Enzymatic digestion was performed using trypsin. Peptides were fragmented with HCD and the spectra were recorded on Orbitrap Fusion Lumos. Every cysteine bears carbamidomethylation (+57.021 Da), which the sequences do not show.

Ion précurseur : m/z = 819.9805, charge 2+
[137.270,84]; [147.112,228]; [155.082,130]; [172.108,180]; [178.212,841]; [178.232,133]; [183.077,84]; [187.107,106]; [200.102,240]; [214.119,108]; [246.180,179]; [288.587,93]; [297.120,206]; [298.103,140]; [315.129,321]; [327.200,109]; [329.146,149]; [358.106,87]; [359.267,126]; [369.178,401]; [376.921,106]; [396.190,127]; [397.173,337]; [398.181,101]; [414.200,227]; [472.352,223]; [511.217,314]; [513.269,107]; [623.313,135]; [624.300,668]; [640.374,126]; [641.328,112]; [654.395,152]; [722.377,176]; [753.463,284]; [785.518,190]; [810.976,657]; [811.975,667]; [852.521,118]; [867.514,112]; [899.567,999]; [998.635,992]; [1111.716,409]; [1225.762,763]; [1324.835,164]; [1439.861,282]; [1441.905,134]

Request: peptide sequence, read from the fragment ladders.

The precursor m/z of 819.9805 at charge 2+ translates to a neutral mass of 1637.946 Da.

y series, reading in from the C-terminus, initial value water plus a proton (19.018):
y1 147.112: +128.094 = K
y2 246.180: +99.068 = V
y3 359.267: +113.087 = L/I
y4 472.352: +113.085 = L/I
y? 785.518: +313.166 = a gap, left open
y? 899.567: +114.049 = N
y? 998.635: +99.068 = V
y? 1111.716: +113.081 = L/I
y? 1225.762: +114.046 = N
y? 1324.835: +99.073 = V
y? 1439.861: +115.026 = D
Whole peptide (MH+) minus the last y ion: 199.09 = a gap that may be A + Q (this step gives no order)

We read the b series from the N-terminus, starting from a proton (1.007):
b2 200.102: +199.095 = a gap that may be A + Q (this step gives no order)
b3 315.129: +115.027 = D
b4 414.200: +99.071 = V
b6 641.328: +227.128 = a gap that may be A + R, or L/I + N, or Q + V (this step gives no order)

From these steps alone: [gap 199.095]DVNLVN[gap 313.166]LLVK. Mass does not tell L from I, so L stands for either.

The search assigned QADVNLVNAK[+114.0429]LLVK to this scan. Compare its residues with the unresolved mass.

199.095 = QA (calculated 199.096)
313.166 = AK[+114.0429] (calculated 313.175)
The whole peptide comes to 1637.946 Da, against 1637.946 measured.

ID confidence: 99%
Peaks accounted for: y(1) +K (147.112), y(2) +V (246.180), y(3) +L (359.267), y(4) +L (472.352), y(6) +AK[+114.0429] (785.518), y(7) +N (899.567), y(8) +V (998.635), y(9) +L (1111.716), y(10) +N (1225.762), y(11) +V (1324.835), y(12) +D (1439.861), b(2) +QA (200.102), b(3) +D (315.129), b(4) +V (414.200), b(6) +NL (641.328), y(11)-NH3^2+ (654.395), b(2)-NH3 (183.077), b(3)-H2O (297.120), b(3)-NH3 (298.103), b(4)-H2O (396.190), b(4)-NH3 (397.173), b(5)-NH3 (511.217), b(6)-H2O (623.313), b(6)-NH3 (624.300), b(7)-H2O (722.377), a(2) (172.108), parent-H2O^2+ (810.976), int(VN) (214.119), int(VNL) (327.200), int(DVN) (329.146)